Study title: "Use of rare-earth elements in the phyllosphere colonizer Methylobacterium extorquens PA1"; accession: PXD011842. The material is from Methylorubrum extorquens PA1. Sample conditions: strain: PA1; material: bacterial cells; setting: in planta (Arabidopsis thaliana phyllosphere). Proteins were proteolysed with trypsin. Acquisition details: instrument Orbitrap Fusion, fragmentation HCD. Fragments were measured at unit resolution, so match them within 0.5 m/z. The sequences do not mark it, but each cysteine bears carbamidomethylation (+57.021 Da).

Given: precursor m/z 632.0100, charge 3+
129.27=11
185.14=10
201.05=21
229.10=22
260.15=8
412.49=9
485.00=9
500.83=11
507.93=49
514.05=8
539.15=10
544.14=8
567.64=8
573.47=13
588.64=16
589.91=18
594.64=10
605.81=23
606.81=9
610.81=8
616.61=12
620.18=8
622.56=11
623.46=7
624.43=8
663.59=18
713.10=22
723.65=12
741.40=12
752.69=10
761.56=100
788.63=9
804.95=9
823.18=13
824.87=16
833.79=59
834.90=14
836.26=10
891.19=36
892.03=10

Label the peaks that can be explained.
m/z 605.81: y10++
m/z 663.59: y11++ +D
m/z 713.10: y12++ +V
m/z 761.56: y13++ +P
m/z 507.93: y13+++
m/z 804.95: y14++ +S
m/z 833.79: y15++ +G
m/z 891.19: y16++ +D
m/z 229.10: b2 +LD
m/z 201.05: a2
m/z 594.64: y16+++ or b12-H2O++

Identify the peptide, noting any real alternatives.
LDGSPVDLAKPLRQNDR
Certainty: 99%

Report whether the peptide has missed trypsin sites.
Yes, 1; the enzyme did not cut after R13.